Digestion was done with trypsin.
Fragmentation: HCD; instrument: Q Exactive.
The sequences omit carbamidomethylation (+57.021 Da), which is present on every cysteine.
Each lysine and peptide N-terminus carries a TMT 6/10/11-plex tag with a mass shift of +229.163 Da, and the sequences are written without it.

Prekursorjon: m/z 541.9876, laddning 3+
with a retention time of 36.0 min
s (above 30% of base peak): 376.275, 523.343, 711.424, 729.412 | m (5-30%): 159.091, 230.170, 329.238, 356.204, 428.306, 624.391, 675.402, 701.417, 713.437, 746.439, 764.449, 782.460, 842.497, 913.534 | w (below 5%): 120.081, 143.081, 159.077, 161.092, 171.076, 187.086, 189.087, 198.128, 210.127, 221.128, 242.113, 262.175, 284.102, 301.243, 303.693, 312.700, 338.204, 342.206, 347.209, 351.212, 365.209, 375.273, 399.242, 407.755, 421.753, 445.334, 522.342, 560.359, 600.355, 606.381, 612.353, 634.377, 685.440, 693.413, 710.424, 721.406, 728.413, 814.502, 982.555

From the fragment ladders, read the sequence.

Neutral precursor mass: 1622.941 Da, from m/z 541.9876 at charge 3+.

y ladder as read from the C-terminus, with water plus a proton (19.018) as the base:
y1 376.275: +357.257 = K(+229.16)
y2 523.343: +147.068 = F
y3 624.391: +101.048 = T
y4 711.424: +87.033 = S
y5 782.460: +71.036 = A
MH+ minus the last y ion: 841.49 = an open gap

b series read N-terminus first; origin at a proton (1.007):
b1 329.238: +328.231 = V with the terminal +229.16
b2 428.306: +99.068 = V
b4 729.412: +301.106 = a gap (could be D + W, in either order)
b5 842.497: +113.085 = L/I
b6 913.534: +71.037 = A

The steps fix VV[gap 301.106]LASTFK, where a mass stands for residues that they leave open. L = Leu or Ile.

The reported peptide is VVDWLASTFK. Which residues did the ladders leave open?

301.106 = DW (calculated 301.106)
Whole peptide: calculated 1622.944 Da, measured 1622.941.

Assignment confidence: 99%
Fragment ions:
* 120.081 = F immonium
* 159.077 = internal AS
* 159.091 = W immonium
* 161.092 = internal ST-CO
* 171.076 = internal ST-H2O
* 189.087 = internal ST
* 230.170 = cleaved tag
* 262.175 = y2++
* 301.243 = a1
* 303.693 = y3-H2O++
* 312.700 = y3++
* 329.238 = b1
* 347.209 = y4-H2O++
* 376.275 = y1
* 428.306 = b2
* 523.343 = y2
* 606.381 = y3-H2O
* 624.391 = y3
* 693.413 = y4-H2O
* 701.417 = a4
* 711.424 = y4
* 729.412 = b4
* 764.449 = y5-H2O
* 782.460 = y5
* 814.502 = a5
* 842.497 = b5
* 913.534 = b6
* 982.555 = b7-H2O